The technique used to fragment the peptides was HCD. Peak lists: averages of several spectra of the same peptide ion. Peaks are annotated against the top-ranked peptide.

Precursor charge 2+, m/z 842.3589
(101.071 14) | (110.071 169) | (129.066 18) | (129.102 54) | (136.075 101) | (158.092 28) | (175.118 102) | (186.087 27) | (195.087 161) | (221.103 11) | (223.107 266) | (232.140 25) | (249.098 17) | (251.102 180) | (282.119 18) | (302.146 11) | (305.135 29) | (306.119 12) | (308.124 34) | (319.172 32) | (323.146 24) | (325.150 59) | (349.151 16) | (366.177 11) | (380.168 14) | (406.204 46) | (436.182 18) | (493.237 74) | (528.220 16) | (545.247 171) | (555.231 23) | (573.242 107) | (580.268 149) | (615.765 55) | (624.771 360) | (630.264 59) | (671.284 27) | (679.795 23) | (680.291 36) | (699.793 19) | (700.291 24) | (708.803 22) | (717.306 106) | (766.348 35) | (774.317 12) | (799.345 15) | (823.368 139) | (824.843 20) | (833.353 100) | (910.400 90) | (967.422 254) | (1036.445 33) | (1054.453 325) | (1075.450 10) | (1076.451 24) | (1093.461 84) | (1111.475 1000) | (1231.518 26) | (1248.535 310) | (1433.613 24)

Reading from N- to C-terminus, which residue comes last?
Arginine [R].

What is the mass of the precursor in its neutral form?
Taking the proton mass 1.00728 off the m/z and then multiplying by 2 gives 1682.703 Da.

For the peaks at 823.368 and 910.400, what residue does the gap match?
Taking the difference yields 87.032, in agreement with serine (S), residue mass 87.032.

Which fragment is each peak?
1111.48: y12; 624.77: y13^2; 1054.45: y11; 1248.54: y13; 223.11: a2; 967.42: y10; 251.10: b2; 545.25: a5; 110.07: Imm-H; 195.09: internal HG; 580.27: y6; 823.37: y8; 573.24: b5; 175.12: y1; 136.08: Imm-Y; 833.35: parent-H2O^2; 910.40: y9; 1093.46: y12-H2O; 493.24: y5; 630.26: b6; 615.77: y13-H2O^2; 406.20: y4; 680.29: y14-NH3^2; 766.35: y7; 308.12: b3; 1036.45: y11-H2O; 319.17: y3; 158.09: y1-NH3; 186.09: internal GQ; 1231.52: y13-NH3; 232.14: y2; 1433.61: y15; 323.15: internal GQH; 679.80: y14-H2O^2; 555.23: b5-H2O; 708.80: y15-NH3^2; 436.18: b4; 282.12: internal HGS; 349.15: internal YGQ; 101.07: Imm-Q; 380.17: internal GQHG; 774.32: b8; 302.15: y3-NH3

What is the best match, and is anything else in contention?
1. SYGQHGSGSGWSSSSGR, probability 99%